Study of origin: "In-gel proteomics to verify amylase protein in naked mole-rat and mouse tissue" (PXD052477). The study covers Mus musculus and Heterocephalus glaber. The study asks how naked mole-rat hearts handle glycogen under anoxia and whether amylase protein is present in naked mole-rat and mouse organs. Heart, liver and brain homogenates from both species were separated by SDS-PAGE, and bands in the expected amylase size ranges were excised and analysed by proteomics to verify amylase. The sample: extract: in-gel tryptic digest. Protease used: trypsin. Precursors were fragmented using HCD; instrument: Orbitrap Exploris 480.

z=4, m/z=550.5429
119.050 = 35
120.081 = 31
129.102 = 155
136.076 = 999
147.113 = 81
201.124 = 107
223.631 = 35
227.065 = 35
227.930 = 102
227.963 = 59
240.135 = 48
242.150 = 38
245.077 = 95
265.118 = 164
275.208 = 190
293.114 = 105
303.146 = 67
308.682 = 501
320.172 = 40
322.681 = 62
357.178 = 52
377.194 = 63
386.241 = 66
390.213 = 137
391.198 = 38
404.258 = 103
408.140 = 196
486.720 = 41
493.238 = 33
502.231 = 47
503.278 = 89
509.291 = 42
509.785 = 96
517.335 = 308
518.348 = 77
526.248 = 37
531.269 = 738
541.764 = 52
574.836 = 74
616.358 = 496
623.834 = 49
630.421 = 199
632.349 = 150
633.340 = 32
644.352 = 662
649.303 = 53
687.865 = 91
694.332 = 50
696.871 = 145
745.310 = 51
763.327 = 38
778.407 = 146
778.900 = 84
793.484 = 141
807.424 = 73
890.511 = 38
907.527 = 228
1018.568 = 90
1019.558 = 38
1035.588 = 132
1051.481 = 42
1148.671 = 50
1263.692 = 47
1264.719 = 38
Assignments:
y(1) +K	147.113
y(2) +K	275.208
y(4) +LE	517.335
y(5) +I	630.421
y(6) +Y	793.484
y(7) +N	907.527
y(8) +Q	1035.588
y(9) +L	1148.671
y(9)²⁺	574.836
y(10) +D	1263.692
y(10)²⁺	632.349
y(11)²⁺ +E	696.871
y(12)²⁺ +Y	778.407
b(2) +YR	320.172
b(3) +G	377.194
b(5) +PG	531.269
b(6) +I	644.352
b(6)²⁺	322.681
b(7) +Y	807.424
b(9) +ED	1051.481
b(9)²⁺	526.248
y(1)-H2O	129.102
y(3)-H2O	386.241
y(8)-NH3	1018.568
y(8)-H2O²⁺	509.291
y(8)-NH3²⁺	509.785
y(10)-NH3²⁺	623.834
y(11)-H2O²⁺	687.865
b(2)-NH3	303.146
a(6)	616.358
ED-H2O internal	227.065
LQ internal	242.150
ED internal	245.077
YE-CO internal	265.118
YE internal	293.114
DLQ internal	357.178
NYI internal	391.198
YED internal	408.140
immonium Y	136.076
Call: YRGPGIYEDLQNYILEKK
Reliability: high
Mods: none; Formula: C101H155N25O30; Calculated monoisotopic mass: 2198.1372 Da; Explained intensity: 77%; Measured neutral mass: 2198.142 Da; Residues whose order the peaks leave open: Y1-R2, P4-G5, L15-E16